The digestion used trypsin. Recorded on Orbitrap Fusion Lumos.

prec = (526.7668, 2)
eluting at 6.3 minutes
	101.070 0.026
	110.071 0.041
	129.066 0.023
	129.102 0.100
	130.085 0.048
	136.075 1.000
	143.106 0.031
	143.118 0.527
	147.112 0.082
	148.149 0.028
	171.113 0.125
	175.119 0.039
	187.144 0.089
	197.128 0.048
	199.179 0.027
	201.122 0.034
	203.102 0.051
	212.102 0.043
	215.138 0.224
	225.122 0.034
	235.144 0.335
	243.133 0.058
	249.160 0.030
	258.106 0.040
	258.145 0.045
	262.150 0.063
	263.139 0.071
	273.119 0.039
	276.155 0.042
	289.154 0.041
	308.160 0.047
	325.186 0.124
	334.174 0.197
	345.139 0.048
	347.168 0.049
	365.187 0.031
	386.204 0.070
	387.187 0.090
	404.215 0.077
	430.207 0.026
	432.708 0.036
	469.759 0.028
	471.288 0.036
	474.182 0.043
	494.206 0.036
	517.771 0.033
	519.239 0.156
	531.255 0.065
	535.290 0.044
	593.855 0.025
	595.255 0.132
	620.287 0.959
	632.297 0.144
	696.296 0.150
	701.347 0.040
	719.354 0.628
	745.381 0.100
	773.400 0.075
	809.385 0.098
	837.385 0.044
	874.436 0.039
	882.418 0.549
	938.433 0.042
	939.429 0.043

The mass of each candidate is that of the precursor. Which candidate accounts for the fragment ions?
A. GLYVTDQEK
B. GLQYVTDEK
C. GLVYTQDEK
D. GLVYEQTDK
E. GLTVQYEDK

The answer is GLYVTDQEK, option A.

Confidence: 99%
Identified fragments:
Q immonium	101.070
y1-H2O	129.102
y1-NH3	130.085
Y immonium	136.075
a2	143.118
y1	147.112
b2	171.113
int VT	201.122
int YV-CO	235.144
int QE	258.106
y2-H2O	258.145
int YV	263.139
y2	276.155
b3	334.174
int TDQ	345.139
y3-H2O	386.204
y3-NH3	387.187
y3	404.215
y7-H2O^2	432.708
int TDQE	474.182
y4	519.239
y5	620.287
y6-H2O	701.347
y6	719.354
y7	882.418